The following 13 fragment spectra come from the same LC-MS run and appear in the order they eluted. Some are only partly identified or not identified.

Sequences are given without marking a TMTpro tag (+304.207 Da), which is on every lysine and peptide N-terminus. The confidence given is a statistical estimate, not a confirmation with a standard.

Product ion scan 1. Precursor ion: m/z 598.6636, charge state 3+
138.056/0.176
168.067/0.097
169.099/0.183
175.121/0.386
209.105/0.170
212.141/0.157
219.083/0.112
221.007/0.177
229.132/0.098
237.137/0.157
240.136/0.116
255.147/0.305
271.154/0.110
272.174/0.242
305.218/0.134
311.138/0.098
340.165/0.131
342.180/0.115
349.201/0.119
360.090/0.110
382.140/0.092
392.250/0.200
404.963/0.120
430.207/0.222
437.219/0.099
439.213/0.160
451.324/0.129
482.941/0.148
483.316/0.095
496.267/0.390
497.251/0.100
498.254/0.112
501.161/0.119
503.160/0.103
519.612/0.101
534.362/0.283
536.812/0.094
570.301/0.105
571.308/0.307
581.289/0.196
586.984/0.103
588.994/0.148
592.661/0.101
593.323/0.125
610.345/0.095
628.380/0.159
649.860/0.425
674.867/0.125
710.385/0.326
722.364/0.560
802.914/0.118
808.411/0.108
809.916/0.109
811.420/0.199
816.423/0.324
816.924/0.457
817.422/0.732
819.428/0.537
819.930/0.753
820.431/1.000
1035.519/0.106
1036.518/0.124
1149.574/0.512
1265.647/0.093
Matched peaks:
mz,ion
175.121,y1
272.174,y2
496.267,y4
722.364,y6
498.254,y9²⁺
1149.574,y11
392.250,b1
536.812,b8²⁺
649.860,b10²⁺
255.147,y2-NH3
342.180,y3-NH3
628.380,b3-NH3
592.661,precursor-H2O³⁺
305.218,tag ion
Best match: SPRPGSSVPEHSPR - 0.99
Precursor error: +10.3 ppm
Bonds covered: 7 of 13
Source protein: Serine/threonine-protein kinase ULK1 (Ulk1, O70405)
Residues: 532-545
Residues the ladder does not order: P2-R3, P4-G5, S6-V8, P9-E10, H11-S12

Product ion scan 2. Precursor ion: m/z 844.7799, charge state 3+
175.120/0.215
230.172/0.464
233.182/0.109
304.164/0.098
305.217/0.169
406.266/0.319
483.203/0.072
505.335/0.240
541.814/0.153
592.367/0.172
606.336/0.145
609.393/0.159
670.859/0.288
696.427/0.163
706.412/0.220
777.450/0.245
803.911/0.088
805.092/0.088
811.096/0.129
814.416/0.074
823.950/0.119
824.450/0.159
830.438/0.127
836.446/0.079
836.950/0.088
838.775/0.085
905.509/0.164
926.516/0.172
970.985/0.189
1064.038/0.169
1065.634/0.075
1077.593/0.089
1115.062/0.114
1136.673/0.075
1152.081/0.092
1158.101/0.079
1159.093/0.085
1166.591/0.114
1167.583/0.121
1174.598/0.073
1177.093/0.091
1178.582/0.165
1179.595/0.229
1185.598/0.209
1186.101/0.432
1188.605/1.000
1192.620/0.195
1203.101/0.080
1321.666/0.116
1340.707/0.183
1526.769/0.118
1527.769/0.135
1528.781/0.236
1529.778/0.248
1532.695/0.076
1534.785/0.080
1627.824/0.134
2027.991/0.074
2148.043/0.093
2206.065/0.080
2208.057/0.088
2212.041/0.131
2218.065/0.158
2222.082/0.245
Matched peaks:
mz,ion
609.393,y3
696.427,y4
926.516,y6
541.814,y7²⁺
606.336,y8²⁺
1340.707,y9
670.859,y9²⁺
1526.769,y11
1627.824,y12
814.416,y12²⁺
970.985,y15²⁺
2027.991,y16
1064.038,y17²⁺
406.266,b1
505.335,b2
592.367,b3
706.412,b4
777.450,b5
905.509,b6
1077.593,b8
1192.620,b9
1321.666,b10
803.911,b12²⁺
838.775,precursor-H2O³⁺
305.217,tag ion
1527.769,y11+i
1528.781,y11+2i
1529.778,y11+3i
Best match: TVSNAQTADEERTESKGT - 0.99
Precursor error: +8.6 ppm
Bonds covered: 14 of 17
Source protein: Melanin-concentrating hormone receptor 1 (Mchr1, Q8JZL2)
Residues: 336-353
Residues the ladder does not order: T13-E14, K16-T18

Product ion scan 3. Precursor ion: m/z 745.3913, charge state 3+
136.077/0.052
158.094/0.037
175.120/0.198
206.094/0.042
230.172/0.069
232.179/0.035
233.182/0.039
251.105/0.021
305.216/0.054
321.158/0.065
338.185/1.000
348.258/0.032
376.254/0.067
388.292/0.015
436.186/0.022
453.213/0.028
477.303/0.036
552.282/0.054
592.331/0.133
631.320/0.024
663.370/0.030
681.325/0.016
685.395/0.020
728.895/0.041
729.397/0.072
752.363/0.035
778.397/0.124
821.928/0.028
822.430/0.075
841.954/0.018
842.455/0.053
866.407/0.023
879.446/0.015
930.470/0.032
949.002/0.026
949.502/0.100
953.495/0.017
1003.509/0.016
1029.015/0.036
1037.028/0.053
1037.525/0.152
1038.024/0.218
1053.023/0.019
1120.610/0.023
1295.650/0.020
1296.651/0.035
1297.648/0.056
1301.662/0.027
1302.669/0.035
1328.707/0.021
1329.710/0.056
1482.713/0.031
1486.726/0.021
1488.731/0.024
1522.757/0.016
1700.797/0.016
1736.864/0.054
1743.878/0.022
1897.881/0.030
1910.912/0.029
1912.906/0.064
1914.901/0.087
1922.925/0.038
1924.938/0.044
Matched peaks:
mz,ion
175.120,y1
338.185,y2
453.213,y3
552.282,y4
681.325,y5
752.363,y6
866.407,y7
728.895,y10²⁺
821.928,y12²⁺
376.254,b1
477.303,b2
592.331,b3
663.370,b4
778.397,b5
879.446,b6
841.954,b11²⁺
949.002,b13²⁺
158.094,y1-NH3
321.158,y2-NH3
436.186,y3-NH3
348.258,a1
136.077,immonium Y
305.216,tag ion
729.397,y10²⁺+i
Best match: ATDADTGKNAEVDYR - 0.90
Precursor error: +2.2 ppm
Bonds covered: 13 of 14
Source protein: Cadherin-10 (Cdh10, P70408)
Residues: 293-307
Residues the ladder does not order: G7-K8

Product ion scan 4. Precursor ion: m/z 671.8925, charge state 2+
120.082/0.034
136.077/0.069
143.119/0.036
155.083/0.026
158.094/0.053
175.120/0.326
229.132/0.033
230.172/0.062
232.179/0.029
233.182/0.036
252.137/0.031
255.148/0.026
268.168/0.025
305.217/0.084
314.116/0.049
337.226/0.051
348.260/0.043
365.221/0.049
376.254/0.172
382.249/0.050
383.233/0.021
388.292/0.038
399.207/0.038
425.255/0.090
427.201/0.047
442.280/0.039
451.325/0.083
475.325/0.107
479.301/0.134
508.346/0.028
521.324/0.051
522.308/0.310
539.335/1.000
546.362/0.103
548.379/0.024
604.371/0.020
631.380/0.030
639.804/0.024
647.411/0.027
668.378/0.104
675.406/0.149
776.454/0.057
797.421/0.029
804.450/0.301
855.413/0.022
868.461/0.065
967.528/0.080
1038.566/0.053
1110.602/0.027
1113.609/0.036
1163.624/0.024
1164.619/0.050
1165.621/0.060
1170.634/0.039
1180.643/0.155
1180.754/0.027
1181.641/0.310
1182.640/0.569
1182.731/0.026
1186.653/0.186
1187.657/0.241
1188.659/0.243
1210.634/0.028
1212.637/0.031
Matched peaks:
mz,ion
175.120,y1
442.280,y4
539.335,y5
668.378,y6
797.421,y7
868.461,y8
967.528,y9
376.254,b1
475.325,b2
546.362,b3
675.406,b4
804.450,b5
158.094,y1-NH3
425.255,y4-NH3
522.308,y5-NH3
348.260,a1
647.411,a4
776.454,a5
155.083,int(PG)
252.137,int(PPG)
268.168,int(PGL)
365.221,int(PPGL)
305.217,tag ion
Best match: AVAEEPPGLR - 0.99
Precursor error: +9.5 ppm
Bonds covered: 7 of 9
Source protein: ATP-binding cassette sub-family F member 1 (Abcf1, Q6P542)
Residues: 163-172
Residues the ladder does not order: P7-L9

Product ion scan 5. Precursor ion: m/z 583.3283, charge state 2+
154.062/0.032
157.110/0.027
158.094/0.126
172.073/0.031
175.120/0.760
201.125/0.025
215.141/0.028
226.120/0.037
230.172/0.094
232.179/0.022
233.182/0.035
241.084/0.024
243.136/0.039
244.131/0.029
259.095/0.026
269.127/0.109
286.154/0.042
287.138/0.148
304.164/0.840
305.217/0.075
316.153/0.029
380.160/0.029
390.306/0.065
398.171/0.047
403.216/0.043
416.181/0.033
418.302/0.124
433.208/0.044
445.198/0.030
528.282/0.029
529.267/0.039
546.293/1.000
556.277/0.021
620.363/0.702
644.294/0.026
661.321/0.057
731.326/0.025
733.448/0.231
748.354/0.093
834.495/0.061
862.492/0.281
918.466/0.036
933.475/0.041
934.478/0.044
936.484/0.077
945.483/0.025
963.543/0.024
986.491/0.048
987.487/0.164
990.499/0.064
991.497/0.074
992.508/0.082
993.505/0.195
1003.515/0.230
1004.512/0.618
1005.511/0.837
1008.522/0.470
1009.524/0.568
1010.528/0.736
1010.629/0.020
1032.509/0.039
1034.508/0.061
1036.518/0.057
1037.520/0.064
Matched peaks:
mz,ion
175.120,y1
304.164,y2
433.208,y3
546.293,y4
661.321,y5
748.354,y6
418.302,b1
620.363,b3
733.448,b4
862.492,b5
157.110,y1-H2O
158.094,y1-NH3
286.154,y2-H2O
287.138,y2-NH3
416.181,y3-NH3
528.282,y4-H2O
529.267,y4-NH3
644.294,y5-NH3
731.326,y6-NH3
390.306,a1
834.495,a5
215.141,int(LE-CO)
241.084,int(EE-H2O)
243.136,int(LE)
259.095,int(EE)
316.153,int(SDL)
445.198,int(SDLE)
305.217,tag ion
Best match: ISDLEER - 0.45; LSDIEER - 0.45; LSDLEER - 0.10
These differ only by I and L, which have the same mass.

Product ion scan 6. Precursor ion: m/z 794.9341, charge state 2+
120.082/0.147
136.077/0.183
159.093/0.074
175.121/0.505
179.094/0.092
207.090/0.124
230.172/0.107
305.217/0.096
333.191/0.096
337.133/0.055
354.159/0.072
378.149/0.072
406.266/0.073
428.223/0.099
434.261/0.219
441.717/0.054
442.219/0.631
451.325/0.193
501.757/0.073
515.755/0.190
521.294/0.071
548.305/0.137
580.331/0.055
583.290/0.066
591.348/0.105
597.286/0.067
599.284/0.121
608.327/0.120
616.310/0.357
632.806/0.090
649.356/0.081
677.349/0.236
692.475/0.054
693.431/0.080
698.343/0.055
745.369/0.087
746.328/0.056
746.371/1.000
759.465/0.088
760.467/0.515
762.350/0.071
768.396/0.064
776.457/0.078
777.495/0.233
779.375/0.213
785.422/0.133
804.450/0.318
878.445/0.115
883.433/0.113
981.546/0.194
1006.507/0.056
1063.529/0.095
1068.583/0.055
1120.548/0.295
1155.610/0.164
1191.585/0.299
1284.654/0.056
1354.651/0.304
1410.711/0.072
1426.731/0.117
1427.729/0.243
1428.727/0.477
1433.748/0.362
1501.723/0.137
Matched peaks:
mz,ion
175.121,y1
785.422,y7
981.546,y9
1068.583,y10
1155.610,y11
434.261,b1
521.294,b2
608.327,b3
804.450,b5
768.396,y7-NH3
406.266,a1
580.331,a3
776.457,a5
305.217,tag ion
Best match: ESSPVPSPTLDR - 0.90
Precursor error: +6.8 ppm
Bonds covered: 5 of 11
Source protein: Spectrin beta chain, non-erythrocytic 1 (Sptbn1, Q62261)
Residues: 2162-2173
Residues the ladder does not order: P4-V5, P6-D11

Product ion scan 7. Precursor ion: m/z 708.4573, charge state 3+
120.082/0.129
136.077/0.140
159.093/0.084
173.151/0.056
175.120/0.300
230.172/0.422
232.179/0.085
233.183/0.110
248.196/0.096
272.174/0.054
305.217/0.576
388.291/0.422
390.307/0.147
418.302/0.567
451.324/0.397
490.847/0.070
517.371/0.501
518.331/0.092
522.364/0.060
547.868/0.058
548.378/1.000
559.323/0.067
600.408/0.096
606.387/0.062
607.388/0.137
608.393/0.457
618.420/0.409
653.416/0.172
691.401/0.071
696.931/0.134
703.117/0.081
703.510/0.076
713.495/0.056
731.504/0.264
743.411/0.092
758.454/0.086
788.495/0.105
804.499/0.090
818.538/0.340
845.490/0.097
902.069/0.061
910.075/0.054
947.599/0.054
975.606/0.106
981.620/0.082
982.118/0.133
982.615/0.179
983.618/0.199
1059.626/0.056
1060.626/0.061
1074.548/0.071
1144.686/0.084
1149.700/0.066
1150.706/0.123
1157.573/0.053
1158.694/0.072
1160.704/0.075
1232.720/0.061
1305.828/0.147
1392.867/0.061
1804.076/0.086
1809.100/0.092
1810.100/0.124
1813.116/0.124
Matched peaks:
mz,ion
451.324,y1
548.378,y2
490.847,y3²⁺
547.868,y4²⁺
1305.828,y6
653.416,y6²⁺
1392.867,y7
696.931,y7²⁺
418.302,b1
517.371,b2
618.420,b3
731.504,b4
818.538,b5
788.495,b9²⁺
600.408,b3-H2O
713.495,b4-H2O
390.307,a1
703.510,a4
758.454,int(PNNK)
305.217,tag ion
Best match: LVTISPNNKPK - 0.99
Precursor error: +9.7 ppm
Bonds covered: 9 of 10
Source protein: DENN domain-containing protein 5A (Dennd5a, Q6PAL8)
Residues: 1092-1102
Residues the ladder does not order: P6-N7

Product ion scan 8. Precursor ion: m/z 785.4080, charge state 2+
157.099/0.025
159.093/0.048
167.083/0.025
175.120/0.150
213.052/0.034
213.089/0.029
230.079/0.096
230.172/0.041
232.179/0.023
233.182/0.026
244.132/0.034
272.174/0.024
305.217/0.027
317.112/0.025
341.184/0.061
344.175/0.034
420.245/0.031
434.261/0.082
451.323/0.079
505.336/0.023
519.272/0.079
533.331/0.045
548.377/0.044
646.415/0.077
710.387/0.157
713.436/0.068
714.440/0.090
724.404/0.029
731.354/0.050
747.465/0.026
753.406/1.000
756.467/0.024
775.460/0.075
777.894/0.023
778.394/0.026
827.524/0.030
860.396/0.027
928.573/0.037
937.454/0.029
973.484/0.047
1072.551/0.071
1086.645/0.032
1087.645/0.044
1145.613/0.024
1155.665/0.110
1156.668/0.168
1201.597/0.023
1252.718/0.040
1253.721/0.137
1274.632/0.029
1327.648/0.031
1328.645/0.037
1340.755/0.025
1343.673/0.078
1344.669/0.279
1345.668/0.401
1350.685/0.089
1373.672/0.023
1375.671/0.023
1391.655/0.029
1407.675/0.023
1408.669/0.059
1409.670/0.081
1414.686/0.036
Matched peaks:
mz,ion
175.120,y1
519.272,y4
434.261,b1
533.331,b2
646.415,b3
775.460,b4
344.175,y2-NH3
731.354,y6-CH4SO
860.396,y7-CH4SO
973.484,y8-CH4SO
1072.551,y9-CH4SO
1145.613,b8-CH4SO
505.336,a2
747.465,a4
753.406,precursor-CH4SO²⁺
159.093,immonium W
305.217,tag ion
Best match: EVLEM[Oxidation]ESAWR - 0.90
Precursor error: +11.8 ppm
Bonds covered: 6 of 9
Source protein: Plectin (Plec, Q9QXS1)
Residues: 3819-3828
Residues the ladder does not order: M5-E6, S7-W9

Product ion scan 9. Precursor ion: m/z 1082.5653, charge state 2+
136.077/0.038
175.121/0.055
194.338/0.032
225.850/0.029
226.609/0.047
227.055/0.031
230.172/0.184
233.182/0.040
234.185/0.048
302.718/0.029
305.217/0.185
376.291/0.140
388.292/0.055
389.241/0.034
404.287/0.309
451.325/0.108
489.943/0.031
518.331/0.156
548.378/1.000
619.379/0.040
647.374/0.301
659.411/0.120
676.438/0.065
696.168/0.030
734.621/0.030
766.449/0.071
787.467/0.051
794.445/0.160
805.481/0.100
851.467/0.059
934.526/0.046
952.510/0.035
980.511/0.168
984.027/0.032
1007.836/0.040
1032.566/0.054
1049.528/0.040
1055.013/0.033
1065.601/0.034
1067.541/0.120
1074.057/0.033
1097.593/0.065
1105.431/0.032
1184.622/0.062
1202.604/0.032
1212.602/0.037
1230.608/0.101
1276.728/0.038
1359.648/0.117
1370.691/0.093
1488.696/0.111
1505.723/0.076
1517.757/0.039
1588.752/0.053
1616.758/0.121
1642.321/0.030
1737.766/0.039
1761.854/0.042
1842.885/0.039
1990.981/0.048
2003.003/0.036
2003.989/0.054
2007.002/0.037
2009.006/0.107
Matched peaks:
mz,ion
451.325,y1
548.378,y2
676.438,y3
805.481,y4
934.526,y5
1097.593,y6
1184.622,y7
1370.691,y9
1517.757,y10
404.287,b1
518.331,b2
647.374,b3
794.445,b4
851.467,b5
980.511,b6
1067.541,b7
1230.608,b8
1359.648,b9
1488.696,b10
1616.758,b11
659.411,y3-NH3
787.467,y4-H2O
1049.528,b7-H2O
1212.602,b8-H2O
376.291,a1
619.379,a3
766.449,a4
952.510,a6
1588.752,a11
1074.057,precursor-NH3²⁺
136.077,immonium Y
305.217,tag ion
Best match: VNEFGESYEEQPK - 0.99
Precursor error: +8.3 ppm
Bonds covered: 12 of 12
Source protein: Lipid scramblase CLPTM1L (Clptm1l, Q8BXA5)
Residues: 521-533
Residues the ladder does not order: none

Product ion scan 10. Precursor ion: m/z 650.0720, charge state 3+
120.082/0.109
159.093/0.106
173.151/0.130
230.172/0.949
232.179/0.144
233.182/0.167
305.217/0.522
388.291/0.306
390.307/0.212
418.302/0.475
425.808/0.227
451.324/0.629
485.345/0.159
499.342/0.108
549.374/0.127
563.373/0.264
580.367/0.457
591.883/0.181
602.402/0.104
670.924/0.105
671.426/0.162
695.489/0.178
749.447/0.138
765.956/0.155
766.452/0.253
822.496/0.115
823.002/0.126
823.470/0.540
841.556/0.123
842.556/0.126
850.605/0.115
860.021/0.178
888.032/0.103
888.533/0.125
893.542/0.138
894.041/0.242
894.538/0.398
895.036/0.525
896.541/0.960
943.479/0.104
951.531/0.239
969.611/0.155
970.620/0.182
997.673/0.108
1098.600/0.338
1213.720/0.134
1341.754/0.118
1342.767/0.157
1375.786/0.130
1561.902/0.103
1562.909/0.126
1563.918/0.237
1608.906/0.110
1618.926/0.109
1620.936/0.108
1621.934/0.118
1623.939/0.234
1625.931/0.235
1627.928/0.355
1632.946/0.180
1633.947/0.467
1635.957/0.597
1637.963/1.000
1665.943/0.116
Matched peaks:
mz,ion
451.324,y1
580.367,y2
766.452,y3
823.470,y4
951.531,y5
1098.600,y6
765.956,y7²⁺
418.302,b1
850.605,b2
425.808,b2²⁺
997.673,b3
499.342,b3²⁺
563.373,b4²⁺
591.883,b5²⁺
749.447,b7²⁺
390.307,a1
120.082,immonium F
159.093,immonium W
305.217,tag ion
Best match: LKFQGWEK - 0.99
Precursor error: +9.1 ppm
Bonds covered: 7 of 7
Source protein: Receptor-type tyrosine-protein phosphatase zeta (Ptprz1, B9EKR1)
Residues: 80-87
Residues the ladder does not order: none

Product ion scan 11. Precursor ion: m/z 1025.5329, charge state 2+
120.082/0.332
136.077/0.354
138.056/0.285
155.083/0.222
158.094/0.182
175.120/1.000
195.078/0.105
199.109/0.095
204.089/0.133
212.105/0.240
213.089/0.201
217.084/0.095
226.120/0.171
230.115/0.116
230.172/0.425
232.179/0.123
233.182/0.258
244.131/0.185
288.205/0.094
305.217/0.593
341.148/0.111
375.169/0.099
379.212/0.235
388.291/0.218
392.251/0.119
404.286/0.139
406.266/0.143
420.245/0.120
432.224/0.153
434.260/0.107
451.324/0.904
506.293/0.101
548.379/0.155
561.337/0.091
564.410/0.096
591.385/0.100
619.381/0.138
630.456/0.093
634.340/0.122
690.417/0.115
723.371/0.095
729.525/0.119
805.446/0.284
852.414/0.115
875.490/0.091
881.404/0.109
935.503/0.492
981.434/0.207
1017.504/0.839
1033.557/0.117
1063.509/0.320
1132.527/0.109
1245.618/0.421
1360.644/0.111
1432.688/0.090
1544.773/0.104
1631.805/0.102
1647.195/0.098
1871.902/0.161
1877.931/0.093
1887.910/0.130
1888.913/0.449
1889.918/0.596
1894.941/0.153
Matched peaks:
mz,ion
175.120,y1
432.224,y3
1017.504,y8
1132.527,y9
1245.618,y10
1360.644,y11
1544.773,y13
1631.805,y14
506.293,b2
619.381,b3
690.417,b4
805.446,b5
1033.557,b7
158.094,y1-NH3
591.385,a3
305.217,tag ion
Best match: NSLADLDSQLQEQER - 0.99
Precursor error: +10.4 ppm
Bonds covered: 9 of 14
Residues the ladder does not order: S8-E12, Q13-E14

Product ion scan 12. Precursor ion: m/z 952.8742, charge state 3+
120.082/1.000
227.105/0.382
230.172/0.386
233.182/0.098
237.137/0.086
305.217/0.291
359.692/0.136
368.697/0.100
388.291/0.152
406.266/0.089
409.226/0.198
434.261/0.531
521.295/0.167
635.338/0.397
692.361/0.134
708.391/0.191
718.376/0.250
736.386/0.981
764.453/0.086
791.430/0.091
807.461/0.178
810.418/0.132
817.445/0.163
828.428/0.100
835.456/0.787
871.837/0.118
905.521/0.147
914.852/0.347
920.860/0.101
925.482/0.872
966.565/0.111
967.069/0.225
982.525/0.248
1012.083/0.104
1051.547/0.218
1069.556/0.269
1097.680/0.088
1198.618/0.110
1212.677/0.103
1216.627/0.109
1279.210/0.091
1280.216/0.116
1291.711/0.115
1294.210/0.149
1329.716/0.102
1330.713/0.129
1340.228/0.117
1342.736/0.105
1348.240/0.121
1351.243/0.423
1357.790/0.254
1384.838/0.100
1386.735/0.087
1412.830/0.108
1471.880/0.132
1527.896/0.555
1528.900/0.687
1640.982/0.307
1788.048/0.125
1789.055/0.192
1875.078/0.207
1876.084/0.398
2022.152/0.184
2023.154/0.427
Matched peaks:
mz,ion
828.428,y8
925.482,y9
1357.790,y10
1527.896,y12
764.453,y12²⁺
1640.982,y13
1788.048,y14
1875.078,y15
2022.152,y16
434.261,b1
521.295,b2
635.338,b3
736.386,b4
835.456,b5
982.525,b6
1069.556,b7
1216.627,b8
1329.716,b9
1386.735,b10
966.565,b12²⁺
227.105,y2-H2O
810.418,y8-H2O
718.376,b4-H2O
817.445,b5-H2O
1051.547,b7-H2O
1198.618,b8-H2O
406.266,a1
708.391,a4
807.461,a5
120.082,immonium F
305.217,tag ion
967.069,b12²⁺+i
1330.713,b9+i
1528.900,y12+i
1789.055,y14+i
1876.084,y15+i
2023.154,y16+i
Best match: ESNTVFSFLGLKPRPASTAEP - 0.99
Precursor error: +11.5 ppm
Bonds covered: 13 of 20
Source protein: SH3 domain-binding glutamic acid-rich-like protein 2 (Sh3bgrl2, Q8BG73)
Residues: 87-107
Residues the ladder does not order: R14-P21

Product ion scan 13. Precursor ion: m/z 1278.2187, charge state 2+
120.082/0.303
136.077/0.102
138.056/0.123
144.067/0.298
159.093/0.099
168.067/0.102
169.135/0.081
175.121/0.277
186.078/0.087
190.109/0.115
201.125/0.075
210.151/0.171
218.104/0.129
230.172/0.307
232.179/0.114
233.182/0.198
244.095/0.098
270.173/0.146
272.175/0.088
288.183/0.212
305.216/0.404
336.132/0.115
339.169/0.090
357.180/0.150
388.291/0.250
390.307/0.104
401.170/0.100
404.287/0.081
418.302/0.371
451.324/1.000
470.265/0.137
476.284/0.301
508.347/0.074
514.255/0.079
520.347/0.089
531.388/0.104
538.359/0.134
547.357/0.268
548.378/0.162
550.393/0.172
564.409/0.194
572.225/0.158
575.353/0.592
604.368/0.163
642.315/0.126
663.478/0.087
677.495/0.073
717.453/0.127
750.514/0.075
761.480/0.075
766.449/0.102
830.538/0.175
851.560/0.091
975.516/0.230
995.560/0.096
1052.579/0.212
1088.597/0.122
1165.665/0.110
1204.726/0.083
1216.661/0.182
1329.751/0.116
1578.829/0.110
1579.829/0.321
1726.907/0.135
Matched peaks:
mz,ion
175.121,y1
1578.829,y16
418.302,b1
604.368,b3
717.453,b4
830.538,b5
390.307,a1
120.082,immonium F
305.216,tag ion
Best match: LGELLFPSSLAGETLGSFSGLR - 0.90
Precursor error: +10.2 ppm
Bonds covered: 6 of 21
Source protein: Nuclear pore complex protein Nup214 (Nup214, Q80U93)
Residues: 1329-1350
Residues the ladder does not order: G2-E3, P7-L21

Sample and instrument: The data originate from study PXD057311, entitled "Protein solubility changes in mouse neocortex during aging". This one is from Mus musculus. The study examines how protein solubility changes in mouse neocortex during aging, profiling the insoluble proteome (insolubilome) as a readout of proteostasis. Neocortex tissue fractions from mice of different ages were labelled with 18-plex TMT, pooled and fractionated, so every run contains all conditions. Neocortex tissue fractions run on short gels, in-gel trypsin digestion, TMT 18-plex labelling, pooling, basic pH reverse phase fractionation, nano C18 LC-MS/MS (90 min gradient) in data-dependent HCD mode on an Orbitrap. The sample: run type: fraction series; material: neocortex; fraction: basic pH fraction 42. The enzyme used for digestion was trypsin. How were the spectra acquired? On Orbitrap Exploris 480, using HCD.